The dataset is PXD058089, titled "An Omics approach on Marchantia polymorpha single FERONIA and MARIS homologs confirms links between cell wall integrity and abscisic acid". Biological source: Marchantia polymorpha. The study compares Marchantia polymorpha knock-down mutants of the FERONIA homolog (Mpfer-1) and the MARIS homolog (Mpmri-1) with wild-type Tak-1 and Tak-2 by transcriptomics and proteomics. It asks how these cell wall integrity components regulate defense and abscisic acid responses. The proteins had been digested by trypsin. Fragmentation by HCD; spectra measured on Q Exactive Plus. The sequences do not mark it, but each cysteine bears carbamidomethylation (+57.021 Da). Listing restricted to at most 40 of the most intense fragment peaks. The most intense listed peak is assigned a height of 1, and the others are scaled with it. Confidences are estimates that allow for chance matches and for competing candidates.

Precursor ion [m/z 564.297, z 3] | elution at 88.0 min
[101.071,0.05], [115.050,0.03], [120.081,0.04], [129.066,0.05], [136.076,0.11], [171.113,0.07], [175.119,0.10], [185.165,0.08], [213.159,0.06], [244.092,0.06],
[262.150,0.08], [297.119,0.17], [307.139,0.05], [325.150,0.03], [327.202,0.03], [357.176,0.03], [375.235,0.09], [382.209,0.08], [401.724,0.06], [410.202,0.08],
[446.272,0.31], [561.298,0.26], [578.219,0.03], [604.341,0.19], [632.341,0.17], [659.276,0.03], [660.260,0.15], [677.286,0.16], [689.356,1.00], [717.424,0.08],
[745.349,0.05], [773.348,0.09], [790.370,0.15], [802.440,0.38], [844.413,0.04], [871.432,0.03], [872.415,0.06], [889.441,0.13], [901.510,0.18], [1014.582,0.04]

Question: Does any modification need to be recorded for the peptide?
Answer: The answer is no.

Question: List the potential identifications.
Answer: GGGYENVLVIGADALSR (near certain)

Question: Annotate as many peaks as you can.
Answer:
mz,ion
101.071,int. GA-CO
115.050,b2
129.066,int. GA
136.076,Y immonium
171.113,int. IG
175.119,y1
185.165,int. VL-CO
213.159,int. VL
244.092,int. EN
262.150,y2
327.202,int. NVL
357.176,int. IGAD
375.235,y3
401.724,y8²⁺
446.272,y4
561.298,y5
578.219,b6
632.341,y6
659.276,b7-H2O
660.260,b7-NH3
677.286,b7
689.356,y7
773.348,b8-NH3
790.370,b8
802.440,y8
871.432,b9-H2O
872.415,b9-NH3
889.441,b9
901.510,y9

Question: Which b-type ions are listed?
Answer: b2, b6, b7, b8 and b9.

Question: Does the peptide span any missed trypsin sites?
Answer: Missed cleavages: none.

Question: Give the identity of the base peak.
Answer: m/z 689.356 is assigned as y7, that is, the last 7 residues (GADALSR), charge 1+.

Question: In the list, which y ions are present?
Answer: y1, y2, y3, y4, y5, y6, y7, y8 and y9.